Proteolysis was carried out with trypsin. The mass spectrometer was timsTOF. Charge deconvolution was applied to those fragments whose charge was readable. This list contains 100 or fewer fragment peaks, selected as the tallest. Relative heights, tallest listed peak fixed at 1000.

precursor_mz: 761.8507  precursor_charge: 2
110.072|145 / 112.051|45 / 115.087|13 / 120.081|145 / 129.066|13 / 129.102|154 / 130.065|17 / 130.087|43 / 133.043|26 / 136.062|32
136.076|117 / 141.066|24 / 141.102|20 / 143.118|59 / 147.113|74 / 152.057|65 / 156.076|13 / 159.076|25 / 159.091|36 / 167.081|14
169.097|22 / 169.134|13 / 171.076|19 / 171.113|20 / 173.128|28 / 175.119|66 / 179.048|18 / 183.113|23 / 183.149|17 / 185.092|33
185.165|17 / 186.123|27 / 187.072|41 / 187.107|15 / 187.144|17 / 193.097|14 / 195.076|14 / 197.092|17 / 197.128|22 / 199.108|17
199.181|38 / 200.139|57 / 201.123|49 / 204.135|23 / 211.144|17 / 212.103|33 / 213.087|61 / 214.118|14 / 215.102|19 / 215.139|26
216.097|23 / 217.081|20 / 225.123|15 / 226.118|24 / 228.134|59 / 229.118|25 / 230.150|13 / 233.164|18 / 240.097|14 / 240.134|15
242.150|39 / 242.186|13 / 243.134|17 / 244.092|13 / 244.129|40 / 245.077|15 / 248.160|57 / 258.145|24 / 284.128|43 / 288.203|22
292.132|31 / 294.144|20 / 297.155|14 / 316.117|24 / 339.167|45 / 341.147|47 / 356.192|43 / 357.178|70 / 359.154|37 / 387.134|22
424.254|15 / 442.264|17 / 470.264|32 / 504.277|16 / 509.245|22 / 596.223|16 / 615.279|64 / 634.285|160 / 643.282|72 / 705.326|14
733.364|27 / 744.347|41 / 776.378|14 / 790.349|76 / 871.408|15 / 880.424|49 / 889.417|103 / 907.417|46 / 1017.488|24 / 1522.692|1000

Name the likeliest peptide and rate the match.
[Acetyl]-ATSGFHFVPC[Carbamidomethyl]ETK (secure, 99%)

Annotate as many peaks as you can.
110.072 -> immonium H, 120.081 -> immonium F, 129.102 -> y1-H2O, 130.087 -> y1-NH3, 133.043 -> immonium C(cam), 147.113 -> y1, 187.107 -> a2, 197.092 -> b2-H2O, 215.102 -> b2, 230.150 -> y2-H2O, 248.160 -> y2, 284.128 -> b3-H2O, 341.147 -> b4-H2O, 359.154 -> b4, 387.134 -> internal-PC[Carbamidomethyl]E, 509.245 -> y8²⁺, 634.285 -> y5, 643.282 -> b6, 705.326 -> y12²⁺, 733.364 -> y6, 790.349 -> b7, 871.408 -> b8-H2O, 880.424 -> y7, 889.417 -> b8, 1017.488 -> y8, 1522.692 -> p

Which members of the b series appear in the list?
b2, b4, b6, b7 and b8.

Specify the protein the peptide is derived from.
Tetratricopeptide repeat protein 39B (Ttc39b, Q8BYY4), residues 32 to 44.

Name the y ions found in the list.
y1, y2, y5, y6, y7, y8 and y12.